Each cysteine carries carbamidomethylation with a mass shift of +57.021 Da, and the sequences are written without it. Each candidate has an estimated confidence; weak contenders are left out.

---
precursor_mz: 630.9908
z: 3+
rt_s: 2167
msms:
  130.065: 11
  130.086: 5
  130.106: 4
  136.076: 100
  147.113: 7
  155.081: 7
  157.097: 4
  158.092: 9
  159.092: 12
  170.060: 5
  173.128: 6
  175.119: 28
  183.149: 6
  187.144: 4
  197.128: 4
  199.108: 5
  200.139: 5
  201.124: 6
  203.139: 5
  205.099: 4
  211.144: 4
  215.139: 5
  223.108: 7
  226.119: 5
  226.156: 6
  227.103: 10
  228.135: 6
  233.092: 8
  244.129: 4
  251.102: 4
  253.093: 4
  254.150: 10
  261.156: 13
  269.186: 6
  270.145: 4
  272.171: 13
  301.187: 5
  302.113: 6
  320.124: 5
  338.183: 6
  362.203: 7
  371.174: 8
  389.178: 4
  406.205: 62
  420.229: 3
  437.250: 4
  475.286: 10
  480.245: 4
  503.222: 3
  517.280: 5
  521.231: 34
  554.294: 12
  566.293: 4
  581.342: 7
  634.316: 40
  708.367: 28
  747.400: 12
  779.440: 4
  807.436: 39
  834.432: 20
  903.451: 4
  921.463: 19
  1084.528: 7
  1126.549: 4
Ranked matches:
  AGAKPEPGVYSSLLDSGSR - 99%
Mods: none; Precursor error: +1.2 ppm; Intensity explained: 72%; Backbone bonds with an ion: 10 of 18; Organism: Equus caballus; Neutral mass: 1889.951 Da
Peak assignments:
imm Y 136.08
PG internal 155.08
GV internal 157.10
y1-NH3 158.09
SL-CO internal 173.13
y1 175.12
PE-CO internal 199.11
AK internal 200.14
SL internal 201.12
YS-CO internal 223.11
KP internal 226.16
PE internal 227.10
YS-H2O internal 233.09
YS internal 251.10
PGV internal 254.15
y4-NH3 389.18
y4 406.21
PEPGV internal 480.25
y5-H2O 503.22
y5 521.23
b6 554.29
y6 634.32
b8 708.37
y7 747.40
a9 779.44
b9 807.44
y8 834.43
y9-H2O 903.45
y9 921.46
y10 1084.53
b12-H2O 1126.55

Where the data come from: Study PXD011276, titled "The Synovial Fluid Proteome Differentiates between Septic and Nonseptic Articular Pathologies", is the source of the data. organism=Equus caballus. Synovial fluid treated with hyaluronidase, low-abundance proteins enriched with ProteoMiner beads, on-bead trypsin digestion with RapiGest; nano-LC C18 2 h gradient, Q Exactive HF positive DDA top12 HCD; Progenesis QI label-free quantification. Sample details: material: synovial fluid; health: healthy; collection: post mortem, abattoir; extract: ProteoMiner low-abundance protein enrichment, on-bead tryptic digest. Proteolysis: trypsin.